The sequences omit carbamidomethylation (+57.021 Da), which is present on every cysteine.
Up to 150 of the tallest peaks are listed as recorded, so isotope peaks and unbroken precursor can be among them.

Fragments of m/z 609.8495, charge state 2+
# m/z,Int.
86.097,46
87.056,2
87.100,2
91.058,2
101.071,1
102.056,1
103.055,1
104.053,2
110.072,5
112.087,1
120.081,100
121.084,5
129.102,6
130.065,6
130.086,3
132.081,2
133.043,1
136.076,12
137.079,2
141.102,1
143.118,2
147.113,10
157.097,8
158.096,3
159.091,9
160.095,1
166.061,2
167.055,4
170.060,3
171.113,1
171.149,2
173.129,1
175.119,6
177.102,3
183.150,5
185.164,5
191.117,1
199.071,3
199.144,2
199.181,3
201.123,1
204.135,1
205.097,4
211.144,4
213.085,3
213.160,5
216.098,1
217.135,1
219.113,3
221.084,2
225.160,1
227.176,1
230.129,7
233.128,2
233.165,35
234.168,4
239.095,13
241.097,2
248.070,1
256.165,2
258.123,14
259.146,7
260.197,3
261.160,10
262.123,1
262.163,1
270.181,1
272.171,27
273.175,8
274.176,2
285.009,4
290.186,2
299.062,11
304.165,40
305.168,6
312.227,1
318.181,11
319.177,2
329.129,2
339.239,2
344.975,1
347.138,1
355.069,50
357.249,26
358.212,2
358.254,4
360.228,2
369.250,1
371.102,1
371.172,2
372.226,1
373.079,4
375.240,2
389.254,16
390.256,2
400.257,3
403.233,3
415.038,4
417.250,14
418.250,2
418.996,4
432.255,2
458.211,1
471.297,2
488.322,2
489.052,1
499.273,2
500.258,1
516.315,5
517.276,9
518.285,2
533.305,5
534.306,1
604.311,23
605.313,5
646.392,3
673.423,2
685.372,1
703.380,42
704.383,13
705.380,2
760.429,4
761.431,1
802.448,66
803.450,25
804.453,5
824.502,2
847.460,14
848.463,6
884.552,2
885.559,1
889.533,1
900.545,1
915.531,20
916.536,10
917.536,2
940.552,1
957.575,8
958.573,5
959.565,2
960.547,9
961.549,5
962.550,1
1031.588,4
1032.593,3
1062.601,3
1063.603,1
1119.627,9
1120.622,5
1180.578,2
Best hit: VGFIVVSCPLK (firm)
PTMs: only the fixed ones
Theoretical neutral mass: 1217.6842 Da
Explained intensity: 65%
Source protein: Endoplasmic reticulum transmembrane helix translocase (ATP13A1, Q9HD20)
Protein's organism: Homo sapiens
Observed mass: 1217.684 Da
Assignments:
imm. L/I: 86.10
imm. L/I isotope: 87.10
imm. F: 120.08
imm. F isotope: 121.08
a2: 129.10
y1-NH3: 130.09
imm. C(cam): 133.04
y1: 147.11
b2: 157.10
int(VV-CO): 171.15
int(GF-CO): 177.10
int(PL-CO): 183.15
int(IV-CO): 185.16
int(VV): 199.14
int(GF): 205.10
int(PL): 211.14
int(IV): 213.16
int(FI-CO): 233.17
int(FI-CO) isotope: 234.17
int(SC): 248.07
y2: 260.20
int(FI): 261.16
int(FI) isotope: 262.16
b3: 304.17
b3 isotope: 305.17
int(IVV): 312.23
int(GFI): 318.18
int(VSC-H2O): 329.13
y3-H2O: 339.24
int(VSC): 347.14
y3: 357.25
y3 isotope: 358.25
int(FIV): 360.23
int(CPL): 371.17
a4: 389.25
a4 isotope: 390.26
b4: 417.25
b4 isotope: 418.25
a5: 488.32
y4-NH3: 500.26
b5: 516.32
y4: 517.28
y4 isotope: 518.29
y5: 604.31
y5 isotope: 605.31
y6-H2O: 685.37
y6: 703.38
y6 isotope: 704.38
y6 2nd isotope: 705.38
y7: 802.45
y7 isotope: 803.45
y7 2nd isotope: 804.45
y8: 915.53
y8 isotope: 916.54
y8 2nd isotope: 917.54
y9: 1062.60
y9 isotope: 1063.60
y10: 1119.63
y10 isotope: 1120.62
Another precursor seems to contribute: WAISNLTISGR/2 at m/z 609.34, with y1 175.12, b2 258.12, y4 432.26, y5 533.31, y6 646.39, y7 760.43, y8 847.46, y9 960.55, y10 1031.59

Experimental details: Source organism: Homo sapiens. Fragmentation by HCD.